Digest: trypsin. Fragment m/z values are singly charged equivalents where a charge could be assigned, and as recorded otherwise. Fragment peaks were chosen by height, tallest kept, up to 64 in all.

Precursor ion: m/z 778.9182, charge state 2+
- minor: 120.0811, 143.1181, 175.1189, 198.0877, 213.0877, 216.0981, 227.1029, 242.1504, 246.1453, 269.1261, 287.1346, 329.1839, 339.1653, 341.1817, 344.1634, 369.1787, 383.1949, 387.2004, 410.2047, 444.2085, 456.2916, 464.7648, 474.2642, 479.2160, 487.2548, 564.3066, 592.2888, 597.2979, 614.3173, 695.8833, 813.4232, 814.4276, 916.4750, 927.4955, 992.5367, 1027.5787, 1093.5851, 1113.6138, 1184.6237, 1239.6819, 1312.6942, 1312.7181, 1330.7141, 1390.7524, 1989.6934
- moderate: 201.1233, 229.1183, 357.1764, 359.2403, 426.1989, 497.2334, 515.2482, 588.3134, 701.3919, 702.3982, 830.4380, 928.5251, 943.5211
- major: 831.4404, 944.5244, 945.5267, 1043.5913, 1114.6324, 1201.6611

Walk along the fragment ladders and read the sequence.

In neutral form, the 2+ precursor at m/z 778.9182 has a mass of 1555.822 Da.

y-ion ladder, read starting at the C-terminus, from H2O plus a proton (19.018):
y1 175.1189: +156.1011 = R
y3 359.2403: +184.1214 = possibly A + L/I (order not shown)
y4 474.2642: +115.0239 = D
y5 588.3134: +114.0492 = N
y6 701.3919: +113.0785 = L/I
y7 830.4380: +129.0461 = E
y8 943.5211: +113.0831 = L/I
From the last y ion to the intact peptide (MH+): 613.31 = an unassigned stretch

Starting from a proton (1.007), the b series reads from the N-terminus:
b2 229.1183: +228.1110 = possibly D + L/I, or E + V, or M + P (order not shown)
b3 357.1764: +128.0581 = Q
b4 444.2085: +87.0321 = S
b5 515.2482: +71.0397 = A
b6 614.3173: +99.0691 = V

What the steps support is [gap 228.1110]QSAVLELND[gap 184.1214]R; they leave the rest open. Each L may be isoleucine.

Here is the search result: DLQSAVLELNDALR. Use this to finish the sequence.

DL accounts for the 228.1110 gap (calc. 228.111).
AL accounts for the 184.1214 gap (calc. 184.121).
Calculated mass 1555.821 Da; observed 1555.822 Da.

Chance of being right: 0.99
Matched peaks:
175.1189	y1
201.1233	a2
229.1183	b2
269.1261	int(QSA-H2O)
287.1346	int(QSA)
329.1839	a3
339.1653	b3-H2O
357.1764	b3
359.2403	y3
426.1989	b4-H2O
444.2085	b4
474.2642	y4
487.2548	a5
497.2334	b5-H2O
515.2482	b5
588.3134	y5
614.3173	b6
701.3919	y6
830.4380	y7
943.5211	y8